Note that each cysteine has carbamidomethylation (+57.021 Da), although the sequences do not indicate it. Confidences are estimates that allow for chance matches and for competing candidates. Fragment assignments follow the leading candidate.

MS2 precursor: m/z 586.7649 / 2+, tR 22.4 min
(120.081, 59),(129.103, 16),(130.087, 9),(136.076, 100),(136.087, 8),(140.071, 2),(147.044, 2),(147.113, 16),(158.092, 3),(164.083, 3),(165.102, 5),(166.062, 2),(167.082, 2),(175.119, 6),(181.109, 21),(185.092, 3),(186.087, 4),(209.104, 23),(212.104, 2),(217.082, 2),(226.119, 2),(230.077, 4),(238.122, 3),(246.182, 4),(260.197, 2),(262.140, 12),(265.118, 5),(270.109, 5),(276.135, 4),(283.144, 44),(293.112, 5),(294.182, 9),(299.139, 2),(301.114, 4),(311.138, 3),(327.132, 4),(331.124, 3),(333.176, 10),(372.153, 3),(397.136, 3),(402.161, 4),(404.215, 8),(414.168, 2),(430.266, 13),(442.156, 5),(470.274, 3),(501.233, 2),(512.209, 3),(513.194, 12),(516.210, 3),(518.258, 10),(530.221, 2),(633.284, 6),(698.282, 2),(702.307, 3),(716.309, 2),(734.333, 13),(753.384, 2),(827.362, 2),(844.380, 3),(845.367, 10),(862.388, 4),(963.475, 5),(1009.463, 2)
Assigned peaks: y1 +K 147.113, y2 +D 262.140, y3 +A 333.176, y4 +A 404.215, y5 +N 518.258, y6 +D 633.284, y7 +T 734.333, y8 +Q 862.388, y9 +F 1009.463, b2 +YF 311.138, y1-H2O 129.103, y1-NH3 130.087, y5-NH3 501.233, y8-H2O 844.380, y8-NH3 845.367, a2 283.144, internal-NA-CO 158.092, internal-NA 186.087, internal-TD 217.082, internal-DN 230.077, internal-FQ 276.135, internal-DNA 301.114, internal-TDN 331.124, internal-DNAA 372.153, internal-TDNA 402.161, imm F 120.081, imm Y 136.076
ID: YFQTDNAADK
How sure: 0.99
Chemical formula: C51H73N13O19 | Explained intensity: 66% | Bond coverage: 9 of 9 | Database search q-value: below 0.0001 | Protein: Inosine-5'-monophosphate dehydrogenase (guaB, B4EY60) | Taxon: Proteus mirabilis | Neutral mass: 1171.515 Da | Order taken from the database: none

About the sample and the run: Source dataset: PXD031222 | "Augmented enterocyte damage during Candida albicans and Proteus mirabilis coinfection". Organisms in this study: Candida albicans and Proteus mirabilis HI4320. Sample conditions: strain: HI4320; medium: KBM cell culture medium; treatment: none (unconditioned medium); time: 5 h. Enzymatic digestion was performed using trypsin. Recorded on Q Exactive HF.